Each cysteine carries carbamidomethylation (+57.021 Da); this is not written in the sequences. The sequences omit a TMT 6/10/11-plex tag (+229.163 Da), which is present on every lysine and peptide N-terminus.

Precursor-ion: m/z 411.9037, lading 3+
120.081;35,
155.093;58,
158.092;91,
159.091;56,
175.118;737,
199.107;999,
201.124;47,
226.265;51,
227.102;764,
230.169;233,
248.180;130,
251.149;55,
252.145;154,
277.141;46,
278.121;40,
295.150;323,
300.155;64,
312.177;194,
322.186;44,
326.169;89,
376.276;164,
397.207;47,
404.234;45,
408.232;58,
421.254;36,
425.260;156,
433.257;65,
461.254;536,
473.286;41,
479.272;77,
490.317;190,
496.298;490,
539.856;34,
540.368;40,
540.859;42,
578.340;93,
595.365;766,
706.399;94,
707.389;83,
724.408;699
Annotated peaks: 376.28 y1 +K | 490.32 y2 +N | 404.23 b2 +SS | 461.25 b3 +G | 473.29 y2-NH3 | 433.26 a3 | 159.09 imm. W | 230.17 tag ion
Peptide matches:
1) SSGPWNK, 0.90
Modifications: only the fixed ones
Calculated monoisotopic mass: 1232.6919 Da
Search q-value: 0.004
From protein: Protein CDV3 homolog (CDV3, Q9UKY7)
Residues: 137-143
Taxon: Homo sapiens
Measured neutral mass: 1232.689 Da

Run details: The sample material stems from Homo sapiens. Recorded for this sample: strain: SaOS-2; material: osteosarcoma cells; tmt mix: MST4 overexpression and empty vector control, three replicates each. Peptides were generated by digestion with trypsin. Acquisition details: instrument Orbitrap Fusion, fragmentation HCD.